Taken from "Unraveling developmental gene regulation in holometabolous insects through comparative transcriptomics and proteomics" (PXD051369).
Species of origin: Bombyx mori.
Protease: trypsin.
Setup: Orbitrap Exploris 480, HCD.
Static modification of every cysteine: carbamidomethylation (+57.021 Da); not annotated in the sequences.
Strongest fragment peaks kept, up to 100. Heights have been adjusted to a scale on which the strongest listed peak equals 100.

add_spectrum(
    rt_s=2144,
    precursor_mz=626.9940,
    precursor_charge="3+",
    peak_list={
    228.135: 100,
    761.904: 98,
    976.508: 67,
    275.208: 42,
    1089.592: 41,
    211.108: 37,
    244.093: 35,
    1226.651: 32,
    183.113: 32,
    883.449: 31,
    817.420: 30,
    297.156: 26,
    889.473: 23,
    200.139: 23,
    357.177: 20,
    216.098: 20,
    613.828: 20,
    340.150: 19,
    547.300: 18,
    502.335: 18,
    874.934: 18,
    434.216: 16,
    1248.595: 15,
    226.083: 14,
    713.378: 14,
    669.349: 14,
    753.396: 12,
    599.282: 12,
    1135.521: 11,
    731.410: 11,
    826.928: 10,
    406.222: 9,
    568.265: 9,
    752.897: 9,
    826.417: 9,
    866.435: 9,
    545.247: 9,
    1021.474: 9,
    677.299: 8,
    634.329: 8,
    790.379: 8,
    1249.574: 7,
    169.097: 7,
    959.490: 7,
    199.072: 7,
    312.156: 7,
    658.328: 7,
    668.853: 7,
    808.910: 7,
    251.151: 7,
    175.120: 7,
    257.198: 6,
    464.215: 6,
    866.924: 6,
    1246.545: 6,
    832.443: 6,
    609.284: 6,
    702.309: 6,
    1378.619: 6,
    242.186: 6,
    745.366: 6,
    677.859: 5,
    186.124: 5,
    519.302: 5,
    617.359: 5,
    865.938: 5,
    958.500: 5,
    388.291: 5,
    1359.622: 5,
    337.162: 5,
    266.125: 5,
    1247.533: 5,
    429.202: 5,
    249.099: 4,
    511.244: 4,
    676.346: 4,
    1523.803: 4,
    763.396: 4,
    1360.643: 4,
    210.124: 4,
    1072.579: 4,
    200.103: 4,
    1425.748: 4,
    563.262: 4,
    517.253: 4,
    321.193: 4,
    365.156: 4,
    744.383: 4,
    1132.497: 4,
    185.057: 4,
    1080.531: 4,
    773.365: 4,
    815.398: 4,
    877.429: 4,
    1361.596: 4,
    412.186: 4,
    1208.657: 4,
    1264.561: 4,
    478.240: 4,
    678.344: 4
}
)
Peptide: INEPAQHLSGTNDNIKK (prob. 0.99)
Chemical formula: C79H131N25O28 | Calculated mass: 1877.9595 Da | Error: +0.3 ppm | Explained intensity: 75% | Bond coverage: 16 of 16 | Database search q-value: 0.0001 | Residues the ladder does not order: none
Assigned peaks: {"int(PA)": 169.10, "int(AQ)": 200.10, "a2": 200.14, "b2-18": 210.12, "b2-17": 211.11, "int(TN)": 216.10, "int(NE-18)": 226.08, "b2": 228.14, "int(IK)": 242.19, "int(NE)": 244.09, "int(HL)": 251.15, "y2-18": 257.20, "int(QH)": 266.13, "y2": 275.21, "int(PAQ)": 297.16, "int(AQH)": 337.16, "b3-17": 340.15, "b3": 357.18, "y3": 388.29, "int(NEPA)": 412.19, "int(PAQH)": 434.22, "y4": 502.34, "int(PAQHL)": 547.30, "y11(2+)": 613.83, "y5": 617.36, "int(PAQHLS)": 634.33, "y12-18(2+)": 668.85, "y12-17(2+)": 669.35, "y12(2+)": 677.86, "y13(2+)": 713.38, "y6": 731.41, "y14-18(2+)": 752.90, "y14-17(2+)": 753.40, "y14(2+)": 761.90, "b7-17": 773.37, "b7": 790.38, "y15-18(2+)": 817.42, "y15(2+)": 826.42, "y7": 832.44, "b16(2+)": 866.92, "y16-17(2+)": 874.93, "y16(2+)": 883.45, "y8": 889.47, "y9-18": 958.50, "y9-17": 959.49, "y9": 976.51, "y10": 1089.59, "y11": 1226.65, "b13-18": 1359.62, "y13": 1425.75}